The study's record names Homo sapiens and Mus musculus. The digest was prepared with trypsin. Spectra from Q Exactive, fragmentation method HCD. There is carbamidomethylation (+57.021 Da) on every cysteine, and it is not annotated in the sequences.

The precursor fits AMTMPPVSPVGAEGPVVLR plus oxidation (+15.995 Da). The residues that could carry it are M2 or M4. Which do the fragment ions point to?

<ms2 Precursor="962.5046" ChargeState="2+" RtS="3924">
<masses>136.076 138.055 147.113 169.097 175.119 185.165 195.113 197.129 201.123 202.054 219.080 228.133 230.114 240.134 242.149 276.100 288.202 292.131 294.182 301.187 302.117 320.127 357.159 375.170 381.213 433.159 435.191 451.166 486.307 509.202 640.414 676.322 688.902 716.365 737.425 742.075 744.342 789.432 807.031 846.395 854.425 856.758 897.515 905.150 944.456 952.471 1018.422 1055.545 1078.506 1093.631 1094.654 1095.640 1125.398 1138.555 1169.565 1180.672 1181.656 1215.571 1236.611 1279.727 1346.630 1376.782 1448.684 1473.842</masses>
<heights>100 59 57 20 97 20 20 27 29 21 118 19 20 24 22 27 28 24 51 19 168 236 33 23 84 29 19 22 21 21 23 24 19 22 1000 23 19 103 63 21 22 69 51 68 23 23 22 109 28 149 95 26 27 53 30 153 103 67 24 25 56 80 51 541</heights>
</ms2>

The modified residue is M2: AM(+15.99)TMPPVSPVGAEGPVVLR. Ion evidence (b2 at 219.080 and b3 at 320.127) fits M2, not M4.

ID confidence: 99%
Annotated peaks:
175.12: y1
288.20: y2
640.41: y6
897.52: y9
1093.63: y11
1180.67: y12
1279.73: y13
1376.78: y14
688.90: y14++
1473.84: y15
737.43: y15++
219.08: b2
320.13: b3
451.17: b4
744.34: b7
302.12: b3-H2O
433.16: b4-H2O
292.13: a3
195.11: internal PP
197.13: internal PV
228.13: internal VGA
294.18: internal PPV
381.21: internal PPVS